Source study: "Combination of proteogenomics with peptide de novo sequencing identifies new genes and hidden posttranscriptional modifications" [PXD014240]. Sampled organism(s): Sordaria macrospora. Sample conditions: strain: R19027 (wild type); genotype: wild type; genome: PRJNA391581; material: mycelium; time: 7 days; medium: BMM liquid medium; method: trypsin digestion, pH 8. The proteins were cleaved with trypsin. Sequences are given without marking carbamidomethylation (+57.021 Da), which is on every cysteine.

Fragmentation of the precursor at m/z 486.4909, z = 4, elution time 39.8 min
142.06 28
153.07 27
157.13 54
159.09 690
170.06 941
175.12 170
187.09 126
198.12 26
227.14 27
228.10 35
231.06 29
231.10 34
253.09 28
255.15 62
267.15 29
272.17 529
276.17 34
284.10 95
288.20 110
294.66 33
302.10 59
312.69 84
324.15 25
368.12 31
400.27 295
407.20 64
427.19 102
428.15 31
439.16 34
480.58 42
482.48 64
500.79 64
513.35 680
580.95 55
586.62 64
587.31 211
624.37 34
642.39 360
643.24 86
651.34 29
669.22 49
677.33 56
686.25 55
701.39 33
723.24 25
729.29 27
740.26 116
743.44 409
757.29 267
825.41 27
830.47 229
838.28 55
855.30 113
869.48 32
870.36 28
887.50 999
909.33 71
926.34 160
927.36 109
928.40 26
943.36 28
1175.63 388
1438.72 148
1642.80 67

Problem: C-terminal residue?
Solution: The residue is arginine (R).

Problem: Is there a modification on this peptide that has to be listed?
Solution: No, nothing to report.

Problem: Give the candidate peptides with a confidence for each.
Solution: WNGFHDDAIGSTELKPR (0.99)

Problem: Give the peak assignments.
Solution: y8 (887.50), immonium W (159.09), y4 (513.35), y2 (272.17), y6 (743.44), y5 (642.39), y3 (400.27), y7 (830.47), y1 (175.12), b8-NH3 (926.34), y13 (1438.72), b7-NH3 (855.30), b2-NH3 (284.10), y5-H2O++ (312.69), y15 (1642.80), y9++ (500.79), y2-NH3 (255.15), internal-DDA (302.10), internal-TE (231.10), internal-HDDA (439.16), y5-H2O (624.37), y8-H2O (869.48), internal-HDD (368.12), b7-NH3++ (428.15), internal-DD (231.06), y12++ (651.34), internal-HD (253.09), b8 (943.36)

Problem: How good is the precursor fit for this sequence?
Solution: The error is +0.6 ppm relative to the theoretical m/z of 486.4906.

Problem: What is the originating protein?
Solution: P-loop containing nucleoside triphosphate hydrolase protein (SMACR_08099, A0A8S8ZKT5), residues 296 to 312.